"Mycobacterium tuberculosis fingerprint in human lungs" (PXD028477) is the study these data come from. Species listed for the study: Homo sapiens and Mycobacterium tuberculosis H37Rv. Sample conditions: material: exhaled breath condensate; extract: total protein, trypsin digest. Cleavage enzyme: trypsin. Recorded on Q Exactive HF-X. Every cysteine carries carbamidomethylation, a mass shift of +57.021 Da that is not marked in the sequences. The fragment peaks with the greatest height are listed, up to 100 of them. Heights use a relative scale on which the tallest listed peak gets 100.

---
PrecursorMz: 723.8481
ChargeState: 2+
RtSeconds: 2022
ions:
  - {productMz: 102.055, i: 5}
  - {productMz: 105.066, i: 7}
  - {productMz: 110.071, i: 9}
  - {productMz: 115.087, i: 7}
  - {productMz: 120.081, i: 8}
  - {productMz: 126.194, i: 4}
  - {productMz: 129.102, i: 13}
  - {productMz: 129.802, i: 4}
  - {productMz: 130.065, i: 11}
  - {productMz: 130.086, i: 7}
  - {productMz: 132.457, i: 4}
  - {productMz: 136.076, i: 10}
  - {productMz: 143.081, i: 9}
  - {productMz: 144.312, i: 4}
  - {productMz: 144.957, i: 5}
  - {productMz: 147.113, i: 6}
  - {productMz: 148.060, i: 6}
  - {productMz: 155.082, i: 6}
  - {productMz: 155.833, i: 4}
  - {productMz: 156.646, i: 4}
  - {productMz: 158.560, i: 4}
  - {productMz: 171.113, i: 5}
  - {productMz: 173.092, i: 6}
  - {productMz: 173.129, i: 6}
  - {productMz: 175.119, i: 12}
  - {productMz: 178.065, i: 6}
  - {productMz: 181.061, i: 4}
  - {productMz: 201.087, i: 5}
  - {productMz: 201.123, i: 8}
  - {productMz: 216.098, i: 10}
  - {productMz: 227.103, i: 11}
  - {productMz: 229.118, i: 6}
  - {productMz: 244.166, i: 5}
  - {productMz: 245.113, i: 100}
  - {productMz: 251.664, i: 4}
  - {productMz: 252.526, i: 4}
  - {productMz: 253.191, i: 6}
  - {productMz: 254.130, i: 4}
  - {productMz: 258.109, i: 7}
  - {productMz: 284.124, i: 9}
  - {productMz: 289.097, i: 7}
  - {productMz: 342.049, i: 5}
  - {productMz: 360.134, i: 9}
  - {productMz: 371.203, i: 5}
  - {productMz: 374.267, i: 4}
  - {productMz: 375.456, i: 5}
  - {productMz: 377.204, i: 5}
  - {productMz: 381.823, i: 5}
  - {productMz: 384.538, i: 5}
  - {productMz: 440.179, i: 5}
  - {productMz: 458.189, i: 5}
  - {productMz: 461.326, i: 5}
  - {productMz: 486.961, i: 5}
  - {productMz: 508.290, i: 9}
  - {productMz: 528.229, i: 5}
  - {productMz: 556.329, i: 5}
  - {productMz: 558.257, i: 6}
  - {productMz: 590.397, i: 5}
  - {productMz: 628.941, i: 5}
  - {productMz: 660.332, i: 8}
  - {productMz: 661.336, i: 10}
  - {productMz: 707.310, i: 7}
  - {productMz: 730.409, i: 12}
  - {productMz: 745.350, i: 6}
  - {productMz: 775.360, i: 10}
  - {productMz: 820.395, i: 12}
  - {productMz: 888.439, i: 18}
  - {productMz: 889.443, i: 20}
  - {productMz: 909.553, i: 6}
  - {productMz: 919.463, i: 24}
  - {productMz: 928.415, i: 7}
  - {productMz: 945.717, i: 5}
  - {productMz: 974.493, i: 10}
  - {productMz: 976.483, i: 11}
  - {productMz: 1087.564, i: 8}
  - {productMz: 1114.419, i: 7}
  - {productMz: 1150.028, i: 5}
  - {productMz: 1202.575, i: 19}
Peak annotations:
E immonium 102.055
H immonium 110.071
y1 148.060
y2-H2O 227.103
y2 245.113
PAD internal 284.124
y5 528.229
b8 707.310
b9 820.395
b10 919.463
b11 976.483
b13 1202.575
Peptide: THGAGPADLVGPEPE (probable)
Modified residues: none
Formula: C62H95N17O23
Explained intensity: 33%
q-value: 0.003
Protein match: Catalase-peroxidase (katG, P9WIE5)
Residues: 275-289
Neutral mass: 1445.682 Da